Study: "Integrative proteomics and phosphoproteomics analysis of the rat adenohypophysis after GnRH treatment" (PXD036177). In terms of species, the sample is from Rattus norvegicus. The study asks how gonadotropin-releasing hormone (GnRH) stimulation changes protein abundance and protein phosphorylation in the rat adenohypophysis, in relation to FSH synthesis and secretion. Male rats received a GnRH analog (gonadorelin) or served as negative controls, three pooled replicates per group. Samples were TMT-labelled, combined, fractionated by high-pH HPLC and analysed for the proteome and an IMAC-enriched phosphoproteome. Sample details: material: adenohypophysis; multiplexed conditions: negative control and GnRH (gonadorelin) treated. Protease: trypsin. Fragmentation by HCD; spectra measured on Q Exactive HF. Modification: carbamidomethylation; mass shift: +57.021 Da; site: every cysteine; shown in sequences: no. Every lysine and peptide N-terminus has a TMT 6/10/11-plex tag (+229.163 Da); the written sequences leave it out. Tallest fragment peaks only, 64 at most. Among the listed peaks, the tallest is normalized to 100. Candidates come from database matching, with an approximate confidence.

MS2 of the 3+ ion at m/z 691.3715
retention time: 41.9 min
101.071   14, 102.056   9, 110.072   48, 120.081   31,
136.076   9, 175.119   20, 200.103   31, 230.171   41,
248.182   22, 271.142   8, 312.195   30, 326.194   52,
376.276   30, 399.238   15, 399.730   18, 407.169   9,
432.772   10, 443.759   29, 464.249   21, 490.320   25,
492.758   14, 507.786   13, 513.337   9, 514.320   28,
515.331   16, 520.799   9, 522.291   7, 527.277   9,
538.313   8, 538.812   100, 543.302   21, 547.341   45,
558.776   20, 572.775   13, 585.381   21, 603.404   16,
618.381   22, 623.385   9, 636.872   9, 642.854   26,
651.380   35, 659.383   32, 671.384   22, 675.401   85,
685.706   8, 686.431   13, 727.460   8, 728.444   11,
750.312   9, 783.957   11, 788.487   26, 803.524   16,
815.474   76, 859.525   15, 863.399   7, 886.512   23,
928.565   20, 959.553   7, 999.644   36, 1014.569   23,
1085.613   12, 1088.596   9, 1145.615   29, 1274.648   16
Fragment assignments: 175.119 [y1], 515.331 [y4], 728.444 [y6], 815.474 [y7], 928.565 [y8], 1088.596 [y9], 1145.615 [y10], 1274.648 [y11], 514.320 [b4], 651.380 [b5], 326.194 [b5^2], 399.730 [b6^2], 464.249 [b7^2], 492.758 [b8^2], 572.775 [b9^2], 399.238 [y7-H2O^2], 623.385 [a5], 101.071 [immonium Q], 102.056 [immonium E], 110.072 [immonium H], 120.081 [immonium F], 230.171 [tag ion]
Ranking:
  LGGGHFEGCISNVLVQR (prob. 99%)
PTMs: only the fixed ones
Error: +4.4 ppm
Cleavages seen: 10 of 16
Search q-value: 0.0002
Likely co-fragmented peptide: ELITEAQAQAIGAGNK, 3+, precursor 691.40. Ions: 376.276 [y1], 490.320 [y2], 547.341 [y3], 585.381 [b3], 618.381 [y4], 675.401 [y5], 686.431 [b4], 788.487 [y6], 859.525 [y7], 886.512 [b6], 1014.569 [b7], 1085.613 [b8]